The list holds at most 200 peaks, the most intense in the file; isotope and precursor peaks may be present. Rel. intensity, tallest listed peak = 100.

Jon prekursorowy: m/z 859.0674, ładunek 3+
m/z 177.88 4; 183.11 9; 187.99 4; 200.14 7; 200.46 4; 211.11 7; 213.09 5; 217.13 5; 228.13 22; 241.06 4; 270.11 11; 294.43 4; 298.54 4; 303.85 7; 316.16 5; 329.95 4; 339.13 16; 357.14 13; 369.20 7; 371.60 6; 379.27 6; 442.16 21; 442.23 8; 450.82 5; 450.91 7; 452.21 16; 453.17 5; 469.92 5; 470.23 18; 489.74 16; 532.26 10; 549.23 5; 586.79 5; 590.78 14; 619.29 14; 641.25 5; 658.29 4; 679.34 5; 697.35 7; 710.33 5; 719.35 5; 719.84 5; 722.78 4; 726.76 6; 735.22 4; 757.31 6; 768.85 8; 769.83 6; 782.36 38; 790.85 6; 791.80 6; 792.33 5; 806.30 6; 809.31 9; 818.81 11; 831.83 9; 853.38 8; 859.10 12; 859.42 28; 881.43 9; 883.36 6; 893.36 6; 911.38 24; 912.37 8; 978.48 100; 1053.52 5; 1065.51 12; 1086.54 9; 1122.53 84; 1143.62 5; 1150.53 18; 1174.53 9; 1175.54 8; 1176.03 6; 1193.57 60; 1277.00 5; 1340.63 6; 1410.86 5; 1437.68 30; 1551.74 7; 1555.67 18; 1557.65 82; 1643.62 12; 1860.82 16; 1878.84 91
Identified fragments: 978.48 y8; 1878.84 y17; 1122.53 y10; 1193.57 y11; 782.36 y6; 1437.68 y13; 228.13 b2; 442.16 internal PDDN; 470.23 internal PDGSI; 1860.82 y17-H2O; 489.74 y8²⁺; 619.29 y5; 357.14 internal PDGS; 1065.51 y9; 270.11 internal PDG; 532.26 y4; 881.43 y7; 1174.53 y22²⁺; 211.11 b2-NH3; 369.20 y3; 697.35 b7; 200.14 a2; 1551.74 y14; 1340.63 y12; 719.35 y13²⁺; 213.09 internal PD; 719.84 y13²⁺ 13C; 679.34 b7-H2O; 316.16 internal PFA
Assignment: INPDGSIPDDNPFAGSPVYSYGHR (99%)
PTMs: none
Calculated monoisotopic mass: 2574.1775 Da
Bonds covered: 14 of 23
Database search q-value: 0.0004
Species: Nitrososphaera viennensis
Precursor neutral mass: 2574.180 Da

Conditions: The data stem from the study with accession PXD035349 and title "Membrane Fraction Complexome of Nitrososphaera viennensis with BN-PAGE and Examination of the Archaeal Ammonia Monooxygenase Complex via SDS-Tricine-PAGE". The sample derives from Nitrososphaera viennensis EN76. The sample: strain: EN76; material: membrane fraction; medium: freshwater medium with ammonium chloride and pyruvate; setting: continuous bioreactor culture; extract: n-dodecyl-beta-D-maltoside solubilised membrane proteins, gel bands. Protease: trypsin. Measurements were performed with Q Exactive HF as the instrument. Peaks come from MaxQuant's processed lists, in which most multiply charged fragments are given as 1+.